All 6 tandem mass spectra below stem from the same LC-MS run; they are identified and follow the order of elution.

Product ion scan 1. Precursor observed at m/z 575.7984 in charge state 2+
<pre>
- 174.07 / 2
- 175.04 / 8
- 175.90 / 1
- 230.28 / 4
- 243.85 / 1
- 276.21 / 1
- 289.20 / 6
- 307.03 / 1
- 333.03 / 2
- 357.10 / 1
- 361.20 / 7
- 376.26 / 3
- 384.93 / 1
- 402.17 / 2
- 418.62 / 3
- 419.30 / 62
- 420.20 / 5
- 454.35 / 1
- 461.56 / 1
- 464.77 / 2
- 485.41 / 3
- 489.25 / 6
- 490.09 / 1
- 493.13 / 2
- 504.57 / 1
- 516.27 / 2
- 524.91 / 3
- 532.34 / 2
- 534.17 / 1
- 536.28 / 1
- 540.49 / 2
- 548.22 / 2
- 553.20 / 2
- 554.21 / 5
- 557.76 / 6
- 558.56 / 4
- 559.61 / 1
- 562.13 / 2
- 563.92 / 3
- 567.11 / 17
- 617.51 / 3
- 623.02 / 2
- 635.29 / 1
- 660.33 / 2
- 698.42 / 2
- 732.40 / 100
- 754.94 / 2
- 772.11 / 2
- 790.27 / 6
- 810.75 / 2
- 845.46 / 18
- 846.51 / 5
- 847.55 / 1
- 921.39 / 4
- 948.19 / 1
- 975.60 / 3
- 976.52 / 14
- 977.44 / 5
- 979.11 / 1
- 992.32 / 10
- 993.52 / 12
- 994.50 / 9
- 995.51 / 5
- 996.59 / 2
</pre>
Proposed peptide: [+229.1629]-MQQDLMR
Confidence: 98%
Peak assignments:
175.04 → y1
289.20 → y2-NH3
361.20 → b1
419.30 → y3
420.20 → y3 13C
489.25 → b2
490.09 → b2 13C
567.11 → precursor-H2O++
732.40 → b4
790.27 → y6
845.46 → b5
846.51 → b5 13C
976.52 → b6
977.44 → b6 13C

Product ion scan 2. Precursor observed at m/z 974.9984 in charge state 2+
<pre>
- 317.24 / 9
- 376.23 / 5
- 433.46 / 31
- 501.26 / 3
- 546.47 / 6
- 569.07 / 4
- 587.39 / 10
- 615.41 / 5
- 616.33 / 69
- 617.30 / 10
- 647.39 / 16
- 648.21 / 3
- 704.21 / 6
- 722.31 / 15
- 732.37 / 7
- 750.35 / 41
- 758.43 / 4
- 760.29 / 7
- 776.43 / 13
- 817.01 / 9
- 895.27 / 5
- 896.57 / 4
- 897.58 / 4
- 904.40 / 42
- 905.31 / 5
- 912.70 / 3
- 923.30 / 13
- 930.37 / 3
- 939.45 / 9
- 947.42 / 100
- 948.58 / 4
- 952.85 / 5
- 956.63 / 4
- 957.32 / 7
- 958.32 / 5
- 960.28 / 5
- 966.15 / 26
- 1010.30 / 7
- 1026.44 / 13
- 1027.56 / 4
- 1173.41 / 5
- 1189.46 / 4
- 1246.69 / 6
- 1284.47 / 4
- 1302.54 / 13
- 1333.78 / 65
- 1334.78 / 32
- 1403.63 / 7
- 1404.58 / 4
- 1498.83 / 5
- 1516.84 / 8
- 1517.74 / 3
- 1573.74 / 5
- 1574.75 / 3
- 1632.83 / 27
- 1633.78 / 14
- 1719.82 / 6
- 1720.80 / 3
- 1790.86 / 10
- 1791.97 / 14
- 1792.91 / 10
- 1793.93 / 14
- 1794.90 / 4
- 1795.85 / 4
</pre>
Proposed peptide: [+229.1629]-SPSDSGYSYETIGK[+229.1629]
Confidence: 99%
Peak assignments:
317.24 → b1
376.23 → y1
433.46 → y2
501.26 → b3
546.47 → y3
616.33 → b4
617.30 → b4 13C
647.39 → y4
648.21 → y4 13C
732.37 → a6
758.43 → y5-H2O
760.29 → b6
776.43 → y5
817.01 → y13++
923.30 → b7
939.45 → y6
966.15 → precursor-H2O++
1010.30 → b8
1026.44 → y7
1027.56 → y7 13C
1173.41 → b9
1189.46 → y8
1246.69 → y9
1284.47 → b10-H2O
1302.54 → b10
1333.78 → y10
1334.78 → y10 13C
1403.63 → b11
1404.58 → b11 13C
1498.83 → b12-H2O
1516.84 → b12
1573.74 → b13
1574.75 → b13 13C
1632.83 → y13
1633.78 → y13 13C

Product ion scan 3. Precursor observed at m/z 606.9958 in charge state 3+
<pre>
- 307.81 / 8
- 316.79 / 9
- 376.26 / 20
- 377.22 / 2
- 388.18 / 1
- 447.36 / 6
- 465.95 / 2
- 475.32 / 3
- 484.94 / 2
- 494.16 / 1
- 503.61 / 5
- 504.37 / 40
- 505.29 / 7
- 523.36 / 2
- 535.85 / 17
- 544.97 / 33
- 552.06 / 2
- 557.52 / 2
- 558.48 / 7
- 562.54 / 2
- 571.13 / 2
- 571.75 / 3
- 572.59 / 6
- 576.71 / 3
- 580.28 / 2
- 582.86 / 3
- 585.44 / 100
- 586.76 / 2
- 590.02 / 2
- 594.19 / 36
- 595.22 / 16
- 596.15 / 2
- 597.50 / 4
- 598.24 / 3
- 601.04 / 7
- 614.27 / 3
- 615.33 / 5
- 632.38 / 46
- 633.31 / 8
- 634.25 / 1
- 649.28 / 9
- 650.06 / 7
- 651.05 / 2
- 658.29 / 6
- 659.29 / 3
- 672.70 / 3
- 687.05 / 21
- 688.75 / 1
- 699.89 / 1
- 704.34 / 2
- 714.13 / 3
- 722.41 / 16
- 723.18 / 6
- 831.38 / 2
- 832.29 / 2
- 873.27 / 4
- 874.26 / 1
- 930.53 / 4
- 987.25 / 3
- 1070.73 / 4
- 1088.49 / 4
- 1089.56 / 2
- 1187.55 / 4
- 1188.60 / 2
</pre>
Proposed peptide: [+229.1629]-VDEGGWNTVQGAK[+229.1629]
Confidence: 99%
Peak assignments:
307.81 → y4-H2O++
316.79 → y4++
376.26 → y1
377.22 → y1 13C
447.36 → y2
504.37 → y3
505.29 → y3 13C
535.85 → b8-H2O++
544.97 → b8++
585.44 → b9-H2O++
594.19 → b9++
632.38 → y4
633.31 → y4 13C
649.28 → b10-H2O++
658.29 → b10++
687.05 → b11++
722.41 → b12++
1088.49 → b8
1089.56 → b8 13C
1187.55 → b9
1188.60 → b9 13C

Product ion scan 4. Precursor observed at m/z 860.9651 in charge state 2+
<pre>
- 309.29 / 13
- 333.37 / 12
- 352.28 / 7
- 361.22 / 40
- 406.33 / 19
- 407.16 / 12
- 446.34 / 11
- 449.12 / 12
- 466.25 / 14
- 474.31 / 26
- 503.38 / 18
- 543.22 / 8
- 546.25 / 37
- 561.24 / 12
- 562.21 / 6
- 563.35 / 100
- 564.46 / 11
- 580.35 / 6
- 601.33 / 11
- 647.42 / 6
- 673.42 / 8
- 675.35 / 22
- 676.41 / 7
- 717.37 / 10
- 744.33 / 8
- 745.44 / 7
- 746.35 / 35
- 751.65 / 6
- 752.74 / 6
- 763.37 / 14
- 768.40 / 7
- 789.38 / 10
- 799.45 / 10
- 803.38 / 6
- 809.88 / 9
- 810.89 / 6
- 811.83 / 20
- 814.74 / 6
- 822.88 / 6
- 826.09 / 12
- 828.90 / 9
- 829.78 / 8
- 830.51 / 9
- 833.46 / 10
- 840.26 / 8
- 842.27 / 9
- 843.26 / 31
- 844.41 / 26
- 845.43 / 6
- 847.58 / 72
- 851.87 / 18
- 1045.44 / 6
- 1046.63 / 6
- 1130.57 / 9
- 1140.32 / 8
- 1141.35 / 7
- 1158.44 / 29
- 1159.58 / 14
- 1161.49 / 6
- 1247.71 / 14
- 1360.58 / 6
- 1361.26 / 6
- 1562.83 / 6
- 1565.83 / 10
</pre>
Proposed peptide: [+229.1629]-MISNADPSIPPPPR
Confidence: 99%
Peak assignments:
352.28 → y3-NH3
361.22 → b1
446.34 → a2
466.25 → y4
474.31 → b2
543.22 → b3-H2O
546.25 → y5-NH3
561.24 → b3
563.35 → y5
564.46 → y5 13C
647.42 → a4
675.35 → b4
676.41 → y6
746.35 → b5
763.37 → y7
833.46 → a6
843.26 → b6-H2O
851.87 → precursor-H2O++
1045.44 → b8
1130.57 → a9
1158.44 → b9
1159.58 → b9 13C
1247.71 → y12
1360.58 → y13

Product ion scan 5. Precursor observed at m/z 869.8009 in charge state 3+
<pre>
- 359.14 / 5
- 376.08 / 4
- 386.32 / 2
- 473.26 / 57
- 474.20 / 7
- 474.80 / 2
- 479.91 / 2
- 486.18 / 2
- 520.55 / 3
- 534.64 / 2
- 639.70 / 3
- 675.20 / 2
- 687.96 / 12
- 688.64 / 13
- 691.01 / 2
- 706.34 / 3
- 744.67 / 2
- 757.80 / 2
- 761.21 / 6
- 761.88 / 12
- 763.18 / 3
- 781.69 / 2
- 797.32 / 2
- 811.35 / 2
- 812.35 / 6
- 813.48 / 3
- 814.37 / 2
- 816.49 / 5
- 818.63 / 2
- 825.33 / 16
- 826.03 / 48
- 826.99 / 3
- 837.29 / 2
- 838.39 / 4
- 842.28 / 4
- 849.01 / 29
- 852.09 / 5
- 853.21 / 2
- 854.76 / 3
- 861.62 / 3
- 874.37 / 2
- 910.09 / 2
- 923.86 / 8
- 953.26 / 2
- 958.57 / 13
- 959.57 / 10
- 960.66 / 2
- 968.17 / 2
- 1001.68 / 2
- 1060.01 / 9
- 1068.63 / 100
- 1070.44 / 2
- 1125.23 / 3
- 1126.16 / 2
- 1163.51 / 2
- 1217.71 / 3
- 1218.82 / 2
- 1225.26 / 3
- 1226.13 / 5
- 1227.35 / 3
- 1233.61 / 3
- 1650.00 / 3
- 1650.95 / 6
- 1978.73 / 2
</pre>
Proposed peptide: [+229.1629]-EPK[+229.1629]PEYGDFQPVSSDPK[+229.1629]
Confidence: 99%
Peak assignments:
359.14 → b1
376.08 → y1
473.26 → y2
474.20 → y2 13C
687.96 → b8++
761.88 → b9++
813.48 → b3
816.49 → b10-H2O++
825.33 → b10++
849.01 → y13++
958.57 → y7
1060.01 → b15-NH3++
1125.23 → y16++
1233.61 → y9
1650.00 → b10

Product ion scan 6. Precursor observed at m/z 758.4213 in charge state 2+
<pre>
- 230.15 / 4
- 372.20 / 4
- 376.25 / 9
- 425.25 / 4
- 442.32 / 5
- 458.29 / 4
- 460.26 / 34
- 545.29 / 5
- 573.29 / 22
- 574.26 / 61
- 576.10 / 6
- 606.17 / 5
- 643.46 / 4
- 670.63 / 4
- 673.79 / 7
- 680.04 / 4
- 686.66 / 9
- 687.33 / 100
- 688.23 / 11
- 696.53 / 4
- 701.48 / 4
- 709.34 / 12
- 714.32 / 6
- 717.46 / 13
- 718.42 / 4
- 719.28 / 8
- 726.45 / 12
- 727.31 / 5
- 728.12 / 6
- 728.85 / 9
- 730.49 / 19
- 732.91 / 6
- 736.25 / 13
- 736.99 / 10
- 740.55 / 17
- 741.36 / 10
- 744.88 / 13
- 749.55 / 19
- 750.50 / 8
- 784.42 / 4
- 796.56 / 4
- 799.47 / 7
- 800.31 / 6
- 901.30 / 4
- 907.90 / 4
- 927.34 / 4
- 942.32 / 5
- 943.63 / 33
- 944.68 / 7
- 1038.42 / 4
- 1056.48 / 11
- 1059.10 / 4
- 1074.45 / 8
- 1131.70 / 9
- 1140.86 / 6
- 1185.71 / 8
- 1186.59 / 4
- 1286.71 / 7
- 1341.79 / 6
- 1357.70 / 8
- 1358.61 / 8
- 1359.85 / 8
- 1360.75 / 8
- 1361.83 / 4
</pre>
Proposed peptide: [+229.1629]-TEIPEQFGPIR
Confidence: 99%
Peak assignments:
425.25 → y4-NH3
460.26 → b2
545.29 → a3
573.29 → b3
670.63 → b4
717.46 → y6
718.42 → y6 13C
749.55 → precursor-H2O++
799.47 → b5
943.63 → y8
944.68 → y8 13C
1056.48 → y9
1074.45 → b7
1131.70 → b8
1185.71 → y10
1186.59 → y10 13C
1341.79 → b10

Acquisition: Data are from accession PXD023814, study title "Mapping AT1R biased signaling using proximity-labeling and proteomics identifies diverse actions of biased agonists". Sample: Homo sapiens. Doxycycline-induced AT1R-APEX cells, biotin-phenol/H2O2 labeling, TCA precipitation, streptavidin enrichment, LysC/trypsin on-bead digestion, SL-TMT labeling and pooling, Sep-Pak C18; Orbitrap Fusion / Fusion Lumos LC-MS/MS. Experimental condition: material: cells (streptavidin-enriched proximity-labeled proteins); genotype: doxycycline-inducible AT1R-APEX overexpression; extract: biotin-streptavidin enrichment; method: TMT multiplexed labeling, Orbitrap. Proteins were cut into peptides with trypsin. Fragmentation: CID. Expect fragment mass errors of up to 0.5 m/z.